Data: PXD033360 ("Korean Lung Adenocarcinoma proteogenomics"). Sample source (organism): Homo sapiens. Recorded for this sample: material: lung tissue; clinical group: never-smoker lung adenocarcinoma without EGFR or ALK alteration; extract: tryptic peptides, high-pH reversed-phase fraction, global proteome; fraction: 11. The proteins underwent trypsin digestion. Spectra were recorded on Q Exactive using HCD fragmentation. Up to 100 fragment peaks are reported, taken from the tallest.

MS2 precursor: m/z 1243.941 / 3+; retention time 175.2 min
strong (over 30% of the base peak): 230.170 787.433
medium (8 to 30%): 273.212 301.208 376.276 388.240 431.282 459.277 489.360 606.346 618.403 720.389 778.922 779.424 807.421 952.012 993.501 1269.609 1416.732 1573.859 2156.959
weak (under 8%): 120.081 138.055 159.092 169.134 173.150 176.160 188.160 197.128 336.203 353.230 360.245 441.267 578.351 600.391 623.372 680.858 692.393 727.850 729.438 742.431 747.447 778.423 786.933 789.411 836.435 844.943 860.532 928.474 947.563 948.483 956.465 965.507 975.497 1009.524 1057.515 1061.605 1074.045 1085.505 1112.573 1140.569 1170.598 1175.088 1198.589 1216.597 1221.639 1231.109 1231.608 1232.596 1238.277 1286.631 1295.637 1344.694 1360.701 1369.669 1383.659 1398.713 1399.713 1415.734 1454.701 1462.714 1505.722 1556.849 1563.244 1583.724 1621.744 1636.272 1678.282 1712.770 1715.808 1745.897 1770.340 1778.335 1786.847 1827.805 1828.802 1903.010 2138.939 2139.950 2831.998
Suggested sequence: (tmt)-ASAFNSWFENAEEDLTDPVRC(cam)NSLEEIK(tmt) (0.99)
Protein: Spectrin alpha chain, non-erythrocytic 1 (SPTAN1, Q13813) | Taxon: Homo sapiens | Measured neutral mass: 3728.801 Da | Order taken from the database: L15-T16, P18-R20
Marked peaks: 120.081 -> immonium F, 159.092 -> immonium W, 169.134 -> internal-PV-CO, 197.128 -> internal-PV, 230.170 -> tag ion, 273.212 -> a1, 301.208 -> b1, 353.230 -> internal-PVR, 360.245 -> a2, 376.276 -> y1, 388.240 -> b2, 431.282 -> a3, 441.267 -> b3-H2O, 459.277 -> b3, 489.360 -> y2, 578.351 -> a4, 600.391 -> y3-H2O, 606.346 -> b4, 618.403 -> y3, 680.858 -> y9-NH3++, 692.393 -> a5, 720.389 -> b5, 729.438 -> y4-H2O, 747.447 -> y4, 778.423 -> y11-H2O++, 778.922 -> y11-NH3++, 779.424 -> a6, 787.433 -> y11++, 789.411 -> b6-H2O, 807.421 -> b6, 836.435 -> y12-NH3++, 844.943 -> y12++, 860.532 -> y5, 947.563 -> y6, 952.012 -> y14++, 965.507 -> a7, 975.497 -> b7-H2O, 993.501 -> b7, 1009.524 -> y15++, 1061.605 -> y7, 1074.045 -> y16++, 1112.573 -> a8, 1140.569 -> b8, 1221.639 -> y8, 1231.109 -> y19++, 1231.608 -> y19++ isotope, 1238.277 -> parent-NH3+++, 1269.609 -> b9, 1286.631 -> y20-H2O++, 1295.637 -> y20++, 1360.701 -> y9-NH3, 1383.659 -> b10, 1454.701 -> b11, 1505.722 -> y23++, 1573.859 -> y11, 1583.724 -> b12, 1636.272 -> y25++, 1712.770 -> b13, 1827.805 -> b14, 1828.802 -> b14 isotope, 1903.010 -> y14, 2138.939 -> b17-H2O, 2139.950 -> b17-NH3, 2156.959 -> b17